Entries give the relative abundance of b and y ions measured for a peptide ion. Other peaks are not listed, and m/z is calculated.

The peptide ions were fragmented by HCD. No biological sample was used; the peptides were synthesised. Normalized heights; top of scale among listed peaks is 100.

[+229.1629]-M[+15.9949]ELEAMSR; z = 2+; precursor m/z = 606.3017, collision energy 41
175.119 (100) [y1]
262.151 (22) [y2]
377.206 (4) [b1]
393.191 (7) [y3]
464.229 (59) [y4]
506.248 (8) [b2]
593.271 (12) [y5]
619.332 (5) [b3]
706.355 (37) [y6]
748.375 (12) [b4]
819.412 (10) [b5]
835.398 (33) [y7]
1037.484 (2) [b7]

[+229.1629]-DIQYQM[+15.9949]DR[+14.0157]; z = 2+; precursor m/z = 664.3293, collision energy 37
189.135 (100) [y1]
304.162 (13) [y2]
345.197 (66) [b1]
451.197 (1) [y3]
458.281 (28) [b2]
579.255 (1) [y4]
586.340 (62) [b3]
742.319 (3) [y5]
749.403 (30) [b4]
870.377 (2) [y6]
877.462 (21) [b5]
983.461 (3) [y7]
1024.497 (2) [b6]
1139.524 (3) [b7]

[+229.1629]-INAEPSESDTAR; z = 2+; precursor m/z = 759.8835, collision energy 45
175.119 (100) [y1]
246.156 (18) [y2]
343.254 (37) [b1]
347.204 (87) [y3]
457.297 (58) [b2]
462.231 (5) [y4]
496.220 (1) [y9²⁺]
528.334 (37) [b3]
549.263 (19) [y5]
657.377 (55) [b4]
678.305 (3) [y6]
754.430 (3) [b5]
765.337 (3) [y7]
841.462 (5) [b6]
862.390 (32) [y8]
970.504 (3) [b7]
991.433 (2) [y9]
1062.470 (4) [y10]
1172.563 (3) [b9]
1176.513 (4) [y11]

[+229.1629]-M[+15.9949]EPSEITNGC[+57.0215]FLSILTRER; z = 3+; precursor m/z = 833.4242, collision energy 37
175.119 (100) [y1]
304.162 (20) [y2]
377.206 (10) [b1]
437.759 (10) [y7²⁺]
494.301 (20) [y8²⁺]
506.248 (30) [b2]
561.310 (10) [y4]
567.835 (10) [y9²⁺]
674.394 (10) [y5]
676.361 (70) [y11²⁺]
733.383 (10) [y12²⁺]
783.906 (20) [y13²⁺]
787.478 (10) [y6]
819.376 (60) [b5]
840.448 (50) [y14²⁺]
874.510 (20) [y7]
932.460 (20) [b6]
997.012 (90) [y17²⁺]
1061.533 (20) [y18²⁺]

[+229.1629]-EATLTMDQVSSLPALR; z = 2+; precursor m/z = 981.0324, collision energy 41
175.119 (73) [y1]
288.203 (9) [y2]
359.213 (100) [b1]
430.250 (65) [b2]
456.293 (56) [y4]
531.298 (77) [b3]
569.377 (16) [y5]
644.382 (53) [b4]
656.409 (12) [y6]
743.441 (17) [y7]
745.429 (51) [b5]
842.509 (11) [y8]
876.470 (15) [b6]
970.568 (78) [y9]
991.497 (49) [b7]
1085.595 (12) [y10]
1119.555 (24) [b8]
1216.635 (13) [y11]
1218.624 (7) [b9]
1305.656 (4) [b10]
1317.683 (16) [y12]
1392.688 (2) [b11]
1430.767 (9) [y13]
1531.815 (7) [y14]
1602.825 (8) [b13]

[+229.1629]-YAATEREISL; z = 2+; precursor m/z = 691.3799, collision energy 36
132.102 (15) [y1]
219.134 (72) [y2]
332.218 (7) [y3]
393.234 (100) [b1]
461.261 (81) [y4]
464.271 (60) [b2]
525.775 (92) [b7²⁺]
535.308 (62) [b3]
582.317 (54) [b8²⁺]
617.362 (58) [y5]
625.833 (66) [b9²⁺]
636.355 (59) [b4]
746.404 (11) [y6]
765.398 (65) [b5]
847.452 (17) [y7]
918.489 (36) [y8]
989.526 (79) [y9]
1050.542 (6) [b7]
1163.626 (4) [b8]

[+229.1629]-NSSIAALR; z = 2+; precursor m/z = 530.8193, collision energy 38
175.119 (100) [y1]
288.203 (4) [y2]
344.213 (16) [b1]
359.240 (4) [y3]
430.277 (9) [y4]
431.245 (9) [b2]
518.277 (32) [b3]
543.361 (6) [y5]
630.393 (10) [y6]
631.361 (44) [b4]
702.398 (66) [b5]
717.425 (18) [y7]
773.435 (68) [b6]
886.520 (15) [b7]

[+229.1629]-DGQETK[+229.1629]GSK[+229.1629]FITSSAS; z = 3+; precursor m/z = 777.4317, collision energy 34
106.050 (6) [y1]
177.087 (10) [y2]
264.119 (4) [y3]
345.197 (100) [b1]
402.219 (11) [b2]
530.277 (17) [b3]
559.316 (20) [b6²⁺]
631.343 (14) [b8²⁺]
659.320 (25) [b4]
760.367 (10) [b5]
785.964 (7) [y11²⁺]
809.972 (10) [b9²⁺]
836.488 (10) [y12²⁺]
883.506 (14) [b10²⁺]
993.549 (21) [y15²⁺]
1213.663 (11) [y10]

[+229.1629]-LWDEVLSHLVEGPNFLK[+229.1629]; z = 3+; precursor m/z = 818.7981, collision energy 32
343.254 (6) [b1]
376.276 (34) [y1]
424.266 (7) [y5²⁺]
489.360 (18) [y2]
605.327 (100) [b8²⁺]
636.428 (11) [y3]
644.361 (11) [b3]
661.869 (84) [b9²⁺]
691.903 (5) [y10²⁺]
711.403 (46) [b10²⁺]
750.471 (5) [y4]
773.403 (10) [b4]
775.924 (62) [b11²⁺]
791.961 (4) [y12²⁺]
804.435 (29) [b12²⁺]
847.524 (51) [y5]
872.472 (23) [b5]
904.545 (81) [y6]
906.017 (3) [y14²⁺]
909.983 (4) [b14²⁺]
983.517 (5) [b15²⁺]
985.556 (22) [b6]
1033.588 (67) [y7]
1040.059 (3) [b16²⁺]
1072.588 (54) [b7]
1132.656 (48) [y8]
1209.646 (5) [b8]
1245.740 (15) [y9]
1322.731 (4) [b9]
1421.799 (4) [b10]